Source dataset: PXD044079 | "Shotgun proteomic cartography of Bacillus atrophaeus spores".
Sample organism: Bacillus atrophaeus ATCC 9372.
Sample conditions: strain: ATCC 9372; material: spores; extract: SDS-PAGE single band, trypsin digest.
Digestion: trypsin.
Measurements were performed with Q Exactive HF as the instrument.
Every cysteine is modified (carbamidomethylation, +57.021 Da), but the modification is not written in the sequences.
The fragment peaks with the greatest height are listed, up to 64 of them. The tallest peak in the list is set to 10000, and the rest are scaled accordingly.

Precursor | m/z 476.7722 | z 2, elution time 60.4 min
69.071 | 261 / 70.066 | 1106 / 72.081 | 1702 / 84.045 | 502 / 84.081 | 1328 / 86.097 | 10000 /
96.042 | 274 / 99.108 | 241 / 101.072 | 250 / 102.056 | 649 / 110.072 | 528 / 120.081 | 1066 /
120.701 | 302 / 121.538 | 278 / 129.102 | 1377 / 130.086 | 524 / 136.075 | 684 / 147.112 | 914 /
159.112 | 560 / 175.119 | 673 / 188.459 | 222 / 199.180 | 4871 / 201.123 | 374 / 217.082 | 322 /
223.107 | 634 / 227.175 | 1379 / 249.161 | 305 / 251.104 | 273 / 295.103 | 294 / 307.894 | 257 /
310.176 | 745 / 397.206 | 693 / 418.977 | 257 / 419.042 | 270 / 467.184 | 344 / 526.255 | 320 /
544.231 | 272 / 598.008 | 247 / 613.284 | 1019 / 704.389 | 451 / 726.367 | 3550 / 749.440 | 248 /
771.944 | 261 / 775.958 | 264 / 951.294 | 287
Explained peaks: 147.11 -> y1 +K, 310.18 -> y2 +Y, 397.21 -> y3 +S, 526.26 -> y4 +E, 613.28 -> y5 +S, 726.37 -> y6 +L, 227.18 -> b2 +LI, 129.10 -> y1-H2O, 130.09 -> y1-NH3, 199.18 -> a2, 201.12 -> LS internal, 217.08 -> SE internal, 223.11 -> SY-CO internal, 251.10 -> SY internal, 84.05 -> imm. E-H2O, 84.08 -> imm. K-NH3, 86.10 -> imm. L/I, 102.06 -> imm. E, 136.08 -> imm. Y
Peptide call: LILSESYK [fair]; IILSESYK [speculative]